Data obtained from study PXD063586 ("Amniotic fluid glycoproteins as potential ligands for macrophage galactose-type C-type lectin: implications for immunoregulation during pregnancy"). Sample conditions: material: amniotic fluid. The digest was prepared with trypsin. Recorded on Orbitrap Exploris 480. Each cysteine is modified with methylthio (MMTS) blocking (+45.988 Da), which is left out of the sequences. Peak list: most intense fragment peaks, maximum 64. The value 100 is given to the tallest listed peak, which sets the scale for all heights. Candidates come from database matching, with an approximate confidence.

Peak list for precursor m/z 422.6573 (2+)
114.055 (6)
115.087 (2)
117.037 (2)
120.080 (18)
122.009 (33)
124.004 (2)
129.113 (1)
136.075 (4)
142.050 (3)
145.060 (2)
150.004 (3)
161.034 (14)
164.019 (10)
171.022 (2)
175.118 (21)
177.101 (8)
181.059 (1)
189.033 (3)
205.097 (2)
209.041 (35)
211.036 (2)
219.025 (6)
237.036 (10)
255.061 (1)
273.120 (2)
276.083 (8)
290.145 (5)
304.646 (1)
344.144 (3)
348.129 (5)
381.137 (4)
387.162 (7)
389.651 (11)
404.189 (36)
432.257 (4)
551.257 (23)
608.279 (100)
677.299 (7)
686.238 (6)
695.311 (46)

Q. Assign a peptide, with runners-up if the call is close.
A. CSGFNDR
Confidence: 99%

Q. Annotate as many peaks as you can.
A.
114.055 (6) [unknown]
115.087 (2) [unknown]
117.037 (2) [unknown]
120.080 (18) [immonium F]
122.009 (33) [a1+]
124.004 (2) [unknown]
129.113 (1) [immonium R]
136.075 (4) [unknown]
142.050 (3) [unknown]
145.060 (2) [internal-SG]
150.004 (3) [unknown]
161.034 (14) [unknown]
164.019 (10) [unknown]
171.022 (2) [unknown]
175.118 (21) [y1+]
177.101 (8) [internal-GF-CO]
181.059 (1) [unknown]
189.033 (3) [unknown]
205.097 (2) [internal-GF]
209.041 (35) [a2+]
211.036 (2) [unknown]
219.025 (6) [b2-H2O+]
237.036 (10) [b2+]
255.061 (1) [unknown]
273.120 (2) [y2-NH3+]
276.083 (8) [unknown]
290.145 (5) [y2+]
304.646 (1) [y5++]
344.144 (3) [unknown]
348.129 (5) [unknown]
381.137 (4) [unknown]
387.162 (7) [y3-NH3+]
389.651 (11) [unknown]
404.189 (36) [y3+]
432.257 (4) [unknown]
551.257 (23) [y4+]
608.279 (100) [y5+]
677.299 (7) [y6-H2O+]
686.238 (6) [unknown]
695.311 (46) [y6+]

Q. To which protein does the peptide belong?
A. Uromodulin (UMOD, P07911), residues 366 to 372.

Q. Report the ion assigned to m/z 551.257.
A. The peak at m/z 551.257 comes from y4+, that is, the last 4 residues (FNDR), charge 1+.

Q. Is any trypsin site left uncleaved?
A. Count: 0.